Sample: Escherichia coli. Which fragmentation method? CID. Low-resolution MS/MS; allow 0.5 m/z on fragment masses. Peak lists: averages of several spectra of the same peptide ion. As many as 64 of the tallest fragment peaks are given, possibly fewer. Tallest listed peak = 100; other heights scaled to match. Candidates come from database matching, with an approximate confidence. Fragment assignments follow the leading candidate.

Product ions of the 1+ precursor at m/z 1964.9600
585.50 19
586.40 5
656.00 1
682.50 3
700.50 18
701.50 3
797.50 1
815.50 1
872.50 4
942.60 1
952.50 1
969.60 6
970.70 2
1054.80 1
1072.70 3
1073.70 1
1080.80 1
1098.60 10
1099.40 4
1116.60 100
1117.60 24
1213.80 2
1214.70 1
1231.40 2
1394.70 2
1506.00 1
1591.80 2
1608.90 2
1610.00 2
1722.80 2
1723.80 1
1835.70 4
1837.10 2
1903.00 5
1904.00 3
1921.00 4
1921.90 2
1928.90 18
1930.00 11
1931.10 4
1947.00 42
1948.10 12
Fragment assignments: y5 (585.50) | y6 +D (700.50) | y8 +GD (872.50) | y9 +P (969.60) | y10 +F (1116.60) | y10-H2O (1098.60) | prec-H2O (1947.00) | y5 M+1 (586.40) | y6 M+1 (701.50) | y9 M+1 (970.70) | y10-H2O M+1 (1099.40) | y10 M+1 (1117.60)
Peptide call: ELLSQYDFPGDDTPIVR
Est. probability: 99%
PTMs: none; Formula: C88H133N21O30; Monoisotopic mass: 1963.9527 Da; Backbone bonds with an ion: 5 of 16; Order taken from the database: E1-D7, G10-D11, T13-R17